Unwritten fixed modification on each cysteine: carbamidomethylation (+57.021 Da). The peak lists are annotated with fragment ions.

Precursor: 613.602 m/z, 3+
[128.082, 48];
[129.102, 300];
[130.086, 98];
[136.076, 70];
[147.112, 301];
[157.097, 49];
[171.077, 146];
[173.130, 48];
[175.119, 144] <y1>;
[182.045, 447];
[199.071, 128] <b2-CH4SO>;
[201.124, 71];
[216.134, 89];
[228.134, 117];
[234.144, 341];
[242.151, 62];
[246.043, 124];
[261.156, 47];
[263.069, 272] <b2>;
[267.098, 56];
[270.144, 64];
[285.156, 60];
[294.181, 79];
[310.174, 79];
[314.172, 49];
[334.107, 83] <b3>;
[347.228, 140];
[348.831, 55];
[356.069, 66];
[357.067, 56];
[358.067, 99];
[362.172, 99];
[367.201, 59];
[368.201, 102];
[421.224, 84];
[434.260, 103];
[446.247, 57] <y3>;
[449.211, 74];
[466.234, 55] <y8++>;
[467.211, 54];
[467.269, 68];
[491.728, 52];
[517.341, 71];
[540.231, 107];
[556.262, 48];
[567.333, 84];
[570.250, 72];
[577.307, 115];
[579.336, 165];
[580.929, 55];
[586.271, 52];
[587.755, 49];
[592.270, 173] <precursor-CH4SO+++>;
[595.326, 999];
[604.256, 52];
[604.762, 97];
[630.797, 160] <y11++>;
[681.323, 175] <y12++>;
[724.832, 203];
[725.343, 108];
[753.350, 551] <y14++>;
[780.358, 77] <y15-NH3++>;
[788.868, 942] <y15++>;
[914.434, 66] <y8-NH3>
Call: DM[+15.9949]AGSTSNQPVSSDRDR (confidence 0.99)
Chemical formula: C69H115N25O32S
Matched intensity: 32%
Bonds covered: 7 of 16
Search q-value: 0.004
Protein's organism: Marchantia polymorpha
Neutral mass: 1837.784 Da
Stretches of unproven order: D1-M2, G4-S5, S7-Q9, P10-D14, R15-D16

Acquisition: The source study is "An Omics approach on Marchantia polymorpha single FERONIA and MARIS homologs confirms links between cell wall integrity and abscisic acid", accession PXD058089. Origin (species): Marchantia polymorpha. Digested with trypsin. Instrument: Q Exactive Plus (fragmentation by HCD).